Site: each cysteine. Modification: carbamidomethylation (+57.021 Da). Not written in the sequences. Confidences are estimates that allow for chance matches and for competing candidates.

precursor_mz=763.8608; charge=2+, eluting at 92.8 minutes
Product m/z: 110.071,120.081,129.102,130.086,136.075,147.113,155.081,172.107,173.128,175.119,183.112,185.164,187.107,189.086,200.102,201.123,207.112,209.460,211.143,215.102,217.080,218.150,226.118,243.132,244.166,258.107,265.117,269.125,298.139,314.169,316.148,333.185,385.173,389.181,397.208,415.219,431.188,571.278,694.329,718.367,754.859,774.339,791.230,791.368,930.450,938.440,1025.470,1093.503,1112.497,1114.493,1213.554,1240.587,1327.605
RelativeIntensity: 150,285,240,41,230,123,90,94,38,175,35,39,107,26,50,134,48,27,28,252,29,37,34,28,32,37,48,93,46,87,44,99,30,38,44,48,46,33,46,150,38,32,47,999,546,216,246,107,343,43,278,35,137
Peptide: VDVTSSFPMTETGR
Certainty: 0.99
PTMs: none
Elemental formula: C64H103N17O24S
Precursor mass error: -0.8 ppm
Share of listed intensity explained: 58%
Source protein: Leucine-rich repeats and calponin homology (CH) domain containing 3 (Lrch3, B2RXP1)
Stretches of unproven order: V1-D2, M9-E11, T12-G13
Peak labels:
m/z 175.119: y1
m/z 333.185: y3
m/z 694.329: y6
m/z 791.368: y7
m/z 938.440: y8
m/z 1025.470: y9
m/z 1112.497: y10
m/z 1213.554: y11
m/z 215.102: b2
m/z 314.169: b3
m/z 415.219: b4
m/z 774.339: y7-NH3
m/z 397.208: b4-H2O
m/z 571.278: b6-H2O
m/z 187.107: a2
m/z 754.859: prec-H2O^2+
m/z 173.128: int(VT-CO)
m/z 183.112: int(VT-H2O)
m/z 189.086: int(TS)
m/z 201.123: int(VT)
m/z 298.139: int(DVT-H2O)
m/z 316.148: int(DVT)
m/z 120.081: imm(F)

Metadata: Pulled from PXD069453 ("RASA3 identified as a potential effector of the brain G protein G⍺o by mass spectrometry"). Species: Mus musculus. Sample conditions: material: whole brain lysate immunoprecipitate; treatment: control IgG IP; extract: gel plug in-gel tryptic digest. Proteins were cut into peptides with trypsin. MS used: Q Exactive Plus.